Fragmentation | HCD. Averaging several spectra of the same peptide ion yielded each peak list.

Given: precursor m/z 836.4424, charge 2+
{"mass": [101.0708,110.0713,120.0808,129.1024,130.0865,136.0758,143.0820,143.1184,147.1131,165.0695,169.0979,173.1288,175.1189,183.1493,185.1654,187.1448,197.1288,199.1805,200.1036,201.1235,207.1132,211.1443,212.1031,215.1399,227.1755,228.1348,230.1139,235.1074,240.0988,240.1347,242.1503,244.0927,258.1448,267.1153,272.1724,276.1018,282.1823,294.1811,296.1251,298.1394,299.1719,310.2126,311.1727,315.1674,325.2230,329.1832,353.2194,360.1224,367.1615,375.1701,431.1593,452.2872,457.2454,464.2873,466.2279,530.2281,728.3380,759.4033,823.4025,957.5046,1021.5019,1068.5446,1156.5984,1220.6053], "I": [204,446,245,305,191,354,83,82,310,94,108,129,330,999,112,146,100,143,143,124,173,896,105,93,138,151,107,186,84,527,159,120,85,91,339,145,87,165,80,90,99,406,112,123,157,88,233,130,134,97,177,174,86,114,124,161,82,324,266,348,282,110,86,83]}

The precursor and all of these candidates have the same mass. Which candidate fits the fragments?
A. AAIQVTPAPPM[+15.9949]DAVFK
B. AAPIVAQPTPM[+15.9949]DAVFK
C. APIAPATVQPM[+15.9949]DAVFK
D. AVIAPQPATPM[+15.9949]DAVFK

Select B (AAPIVAQPTPM[+15.9949]DAVFK). The b and y ions that match come to 5 for A, 10 for B, 7 for C and 6 for D.

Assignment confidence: very strong
Peak labels:
y1 +K: 147.11
y2 +F: 294.18
y4 +AV: 464.29
y7 +PM[+15.9949]D: 823.40
y9 +PT: 1021.50
y11 +AQ: 1220.61
b2 +AA: 143.08
b3 +P: 240.13
b4 +I: 353.22
b5 +V: 452.29
y1-H2O: 129.10
y1-NH3: 130.09
y7-CH4SO: 759.40
y9-CH4SO: 957.50
y11-CH4SO: 1156.60
a4: 325.22
internal-API: 282.18
internal-VAQ: 299.17
internal-PIV: 310.21
internal-PM[+15.9949]D: 360.12
internal-PM[+15.9949]DA: 431.16
internal-PM[+15.9949]DAV: 530.23
immonium Q: 101.07
immonium F: 120.08